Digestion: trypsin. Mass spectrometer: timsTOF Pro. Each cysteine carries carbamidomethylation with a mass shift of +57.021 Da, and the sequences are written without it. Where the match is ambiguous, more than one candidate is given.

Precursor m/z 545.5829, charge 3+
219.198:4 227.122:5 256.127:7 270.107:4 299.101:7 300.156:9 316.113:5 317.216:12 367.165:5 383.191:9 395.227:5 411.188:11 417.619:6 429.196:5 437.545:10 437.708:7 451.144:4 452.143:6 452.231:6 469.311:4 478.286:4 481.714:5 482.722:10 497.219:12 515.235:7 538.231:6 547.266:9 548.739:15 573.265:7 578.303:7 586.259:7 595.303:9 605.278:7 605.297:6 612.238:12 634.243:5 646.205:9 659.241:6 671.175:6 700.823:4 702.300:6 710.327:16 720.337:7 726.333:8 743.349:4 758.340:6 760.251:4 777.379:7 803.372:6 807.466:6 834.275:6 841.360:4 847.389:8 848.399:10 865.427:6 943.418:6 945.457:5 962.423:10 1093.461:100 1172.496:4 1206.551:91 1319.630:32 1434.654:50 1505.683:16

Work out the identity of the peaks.
| m/z | ion |
|---|---|
| 317.216 | y3 +GIK |
| 595.303 | y5 +YD |
| 710.327 | y6 +D |
| 847.389 | y7 +H |
| 962.423 | y8 +D |
| 481.714 | y8++ |
| 1093.461 | y9 +M |
| 1206.551 | y10 +L |
| 1319.630 | y11 +L |
| 1434.654 | y12 +D |
| 1505.683 | y13 +A |
| 316.113 | b3 +EAD |
| 429.196 | b4 +L |
| 538.231 | y9-H2O++ |
| 411.188 | b4-H2O |
| 300.156 | int(ADL) |
| 451.144 | int(DYDG) |
| 497.219 | int(LMDH) |

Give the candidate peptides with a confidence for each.
  EADLLMDHDYDGIK	0.99